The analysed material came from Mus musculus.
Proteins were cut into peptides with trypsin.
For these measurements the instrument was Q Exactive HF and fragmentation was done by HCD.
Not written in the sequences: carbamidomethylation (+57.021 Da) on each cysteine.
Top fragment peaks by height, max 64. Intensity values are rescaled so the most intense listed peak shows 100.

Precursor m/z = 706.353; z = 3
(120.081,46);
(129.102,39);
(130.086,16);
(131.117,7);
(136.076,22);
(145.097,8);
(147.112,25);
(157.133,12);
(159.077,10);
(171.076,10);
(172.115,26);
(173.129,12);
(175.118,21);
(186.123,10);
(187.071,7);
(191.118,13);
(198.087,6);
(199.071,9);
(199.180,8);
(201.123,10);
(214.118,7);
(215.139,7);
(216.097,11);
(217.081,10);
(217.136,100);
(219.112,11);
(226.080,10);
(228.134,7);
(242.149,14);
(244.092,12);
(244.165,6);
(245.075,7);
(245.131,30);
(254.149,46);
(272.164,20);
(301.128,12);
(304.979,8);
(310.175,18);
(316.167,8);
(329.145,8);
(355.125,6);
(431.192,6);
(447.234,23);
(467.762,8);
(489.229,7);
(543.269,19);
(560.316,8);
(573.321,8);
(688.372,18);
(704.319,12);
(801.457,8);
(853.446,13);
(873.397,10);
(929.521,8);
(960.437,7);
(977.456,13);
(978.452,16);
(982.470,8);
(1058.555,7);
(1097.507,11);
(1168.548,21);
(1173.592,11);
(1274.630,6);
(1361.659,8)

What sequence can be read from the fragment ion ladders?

The precursor is at m/z 706.353, its charge is 3+, and its neutral mass is 2116.037 Da.

Series: y; read from: C-terminus; start: water plus a proton (19.018):
y1 147.112: +128.094 = K
y2 310.175: +163.063 = Y
y3 447.234: +137.059 = H
y4 560.316: +113.082 = L/I
y5 688.372: +128.056 = Q
y6 801.457: +113.085 = L/I
y7 929.521: +128.064 = Q
y8 1058.555: +129.034 = E
y9 1173.592: +115.037 = a mass that would fit D
y10 1274.630: +101.038 = T
y11 1361.659: +87.029 = S
MH+ minus the last y ion: 755.39 = a gap, not read here

Here is the b series, read from the N-terminus and starting from a proton (1.007):
b2 159.077: +158.070 = a gap, perhaps A + S, or G + T
b3 272.164: +113.087 = L/I

Joining the ladders at b 272.164 and y 1361.659: 484.23 = a gap, not read here

What the steps support is (158.070 Da)L(484.23 Da)ST(115.037 Da)EQLQLHYK; they leave the rest open. L = Leu or Ile.

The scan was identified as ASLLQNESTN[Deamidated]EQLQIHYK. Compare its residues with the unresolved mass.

158.070 Da is AS, whose residues add up to 158.069.
484.23 Da is LQNE, whose residues add up to 484.228.
115.037 Da is N[Deamidated], whose residues add up to 115.027.
Peptide mass: 2116.044 Da (calculated).

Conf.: almost certain, 98%
Peak annotations: y1-H2O 129.102; y1-NH3 130.086; Imm-Y 136.076; y1 147.112; b2 159.077; a3 244.165; b3-H2O 254.149; b3 272.164; y2 310.175; y3 447.234; y4 560.316; y5 688.372; y6 801.457; y7 929.521; b17-NH3++ 977.456; y8 1058.555; y9 1173.592; y10 1274.630; y11 1361.659